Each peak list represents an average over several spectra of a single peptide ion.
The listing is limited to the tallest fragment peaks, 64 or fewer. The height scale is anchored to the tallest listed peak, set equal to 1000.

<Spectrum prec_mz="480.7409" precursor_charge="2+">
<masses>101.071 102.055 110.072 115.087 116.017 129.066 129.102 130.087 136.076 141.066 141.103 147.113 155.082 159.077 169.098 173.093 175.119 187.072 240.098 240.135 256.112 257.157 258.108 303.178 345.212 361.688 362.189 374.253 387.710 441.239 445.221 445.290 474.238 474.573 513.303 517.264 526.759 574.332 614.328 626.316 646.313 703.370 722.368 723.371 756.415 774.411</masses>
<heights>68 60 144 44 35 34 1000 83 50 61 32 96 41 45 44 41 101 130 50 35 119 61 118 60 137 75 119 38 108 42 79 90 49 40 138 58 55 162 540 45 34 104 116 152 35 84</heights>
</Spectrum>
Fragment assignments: {"147.113": "y1", "374.253": "y3", "445.290": "y4", "574.332": "y5", "703.370": "y6", "774.411": "y7", "387.710": "y7 2+", "445.221": "y8 2+", "187.072": "b2", "258.108": "b3", "129.102": "y1-H2O", "130.087": "y1-NH3", "240.098": "b3-H2O", "159.077": "a2", "102.055": "imm. E"}
Putative IDs:
1. ADAEEAARK, probability 0.99
Modified residues: none
Formula: C38H65N13O16
Calculated monoisotopic mass: 959.4672 Da
Order taken from the database: A7-R8

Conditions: The sample analysed here came from Escherichia coli. The fragmentation method was HCD.